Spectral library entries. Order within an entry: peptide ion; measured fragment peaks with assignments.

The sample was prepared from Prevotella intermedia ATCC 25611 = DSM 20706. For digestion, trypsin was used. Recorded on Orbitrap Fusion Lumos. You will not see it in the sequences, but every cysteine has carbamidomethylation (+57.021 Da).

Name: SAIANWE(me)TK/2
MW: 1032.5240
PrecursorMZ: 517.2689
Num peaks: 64
84.080 21 immonium K-NH3
84.083 5
86.093 6
86.096 100 immonium L/I
86.175 6
94.307 5
98.693 5
101.071 9
101.471 5
101.750 5
110.071 15
120.080 43
126.091 8
127.493 6
129.102 28 y1-H2O
130.086 9 y1-NH3
131.081 40 a2
132.019 5
136.076 10
136.706 6
143.118 10
145.097 19
147.113 22 y1
157.133 16
159.076 25 b2
159.112 15
159.129 5
171.112 10
172.182 5
173.092 15
175.119 5
187.107 8
191.091 6
192.266 5
197.128 5
226.154 5
227.138 6
240.675 6
244.165 17 a3
248.161 8 y2
256.128 5
264.103 6
272.160 8 b3
303.213 6
343.199 6 b4
370.952 6
388.607 5
391.219 9 y3
397.229 6
430.757 11
439.428 5
568.081 5
577.297 11 y4
600.381 7
616.349 7
655.408 5
691.340 29 y5
698.372 6
712.433 19
762.378 69 y6
845.481 6
859.504 13
875.461 24 y7
933.513 6
Conf.: 90%